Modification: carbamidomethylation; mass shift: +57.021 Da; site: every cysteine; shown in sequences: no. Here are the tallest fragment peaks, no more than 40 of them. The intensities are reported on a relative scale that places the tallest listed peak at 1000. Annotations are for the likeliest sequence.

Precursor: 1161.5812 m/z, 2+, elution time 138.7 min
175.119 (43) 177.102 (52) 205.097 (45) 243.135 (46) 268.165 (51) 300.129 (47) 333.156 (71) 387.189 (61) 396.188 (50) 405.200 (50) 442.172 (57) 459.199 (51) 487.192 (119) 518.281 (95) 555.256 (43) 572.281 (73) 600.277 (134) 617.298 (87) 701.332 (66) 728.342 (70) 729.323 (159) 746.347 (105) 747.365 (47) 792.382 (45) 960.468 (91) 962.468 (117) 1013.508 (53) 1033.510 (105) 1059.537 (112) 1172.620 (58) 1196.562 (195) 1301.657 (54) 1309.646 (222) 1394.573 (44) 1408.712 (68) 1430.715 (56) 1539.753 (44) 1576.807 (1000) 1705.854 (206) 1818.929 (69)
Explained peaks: 177.102 [a2], 205.097 [b2], 243.135 [int(LE)], 268.165 [int(PAV)], 300.129 [int(QGN)], 333.156 [b3], 387.189 [y3-H2O], 405.200 [y3], 487.192 [b5-NH3], 518.281 [y4], 600.277 [b6-NH3], 617.298 [b6], 728.342 [b7-H2O], 729.323 [b7-NH3], 746.347 [b7], 962.468 [y8], 1013.508 [b10], 1033.510 [y9], 1059.537 [y19++], 1196.562 [y10], 1309.646 [y11], 1408.712 [y12], 1430.715 [b14-NH3], 1576.807 [y14], 1705.854 [y15], 1818.929 [y16]
Leading candidate: GFQGNLEPAVLYASEEVIEEK
Confidence in the match: very high, 99%
Chemical formula: C104H160N24O36; Monoisotopic mass: 2321.1427 Da; Matched intensity: 82%; Bonds covered: 12 of 20; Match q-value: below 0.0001; Protein: Uroporphyrinogen decarboxylase (hemE, O66667); Organism: Aquifex aeolicus; Order not fixed by the main ion series: G1-F2, G4-N5, P8-A9, S14-V17, E19-K21

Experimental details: Sample species: Aquifex aeolicus. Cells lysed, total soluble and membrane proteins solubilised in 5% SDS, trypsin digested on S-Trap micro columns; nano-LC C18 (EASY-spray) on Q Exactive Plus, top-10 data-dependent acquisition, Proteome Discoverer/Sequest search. Conditions of this sample: strain: VF5; material: cells; medium: SME mineral medium with thiosulfate under H2/CO2; time: late exponential phase; extract: total protein extract (5% SDS), S-Trap digestion. Digest: trypsin. Tandem mass spectra were obtained by HCD.